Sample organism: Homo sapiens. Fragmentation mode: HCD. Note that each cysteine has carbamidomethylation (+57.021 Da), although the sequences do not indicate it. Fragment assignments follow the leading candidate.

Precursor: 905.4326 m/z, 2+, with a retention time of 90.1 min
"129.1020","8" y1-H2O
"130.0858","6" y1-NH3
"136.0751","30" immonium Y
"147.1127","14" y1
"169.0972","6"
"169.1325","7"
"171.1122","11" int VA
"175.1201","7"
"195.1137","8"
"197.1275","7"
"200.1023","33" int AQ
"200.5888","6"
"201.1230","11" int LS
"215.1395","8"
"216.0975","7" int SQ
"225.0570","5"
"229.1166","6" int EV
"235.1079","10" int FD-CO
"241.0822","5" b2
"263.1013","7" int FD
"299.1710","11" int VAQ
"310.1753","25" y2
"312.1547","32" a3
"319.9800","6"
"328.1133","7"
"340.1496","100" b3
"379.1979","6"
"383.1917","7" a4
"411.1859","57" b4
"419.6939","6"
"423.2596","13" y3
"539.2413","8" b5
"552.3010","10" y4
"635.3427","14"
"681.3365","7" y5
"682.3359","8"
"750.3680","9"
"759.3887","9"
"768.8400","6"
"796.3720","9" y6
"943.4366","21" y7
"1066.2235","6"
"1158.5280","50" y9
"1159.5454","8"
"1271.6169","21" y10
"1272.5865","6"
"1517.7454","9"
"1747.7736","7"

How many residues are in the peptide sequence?
It contains 15 residues.

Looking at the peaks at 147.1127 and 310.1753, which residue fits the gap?
A difference of 163.0626 is observed; it matches tyrosine (Y), residue mass 163.0633.

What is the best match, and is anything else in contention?
* (-17.03)-QEVAQLSQFDEELYK, 99%

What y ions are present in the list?
y1, y2, y3, y4, y5, y6, y7, y9 and y10.

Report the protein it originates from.
Serine--tRNA ligase, cytoplasmic (SARS1, P49591), residues 235 to 249.

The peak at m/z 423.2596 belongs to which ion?
The identity of the m/z 423.2596 peak is y3: the last 3 residues (LYK), charge 1+.

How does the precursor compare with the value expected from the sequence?
Calculation gives m/z 905.4307, hence an error of +2.1 ppm.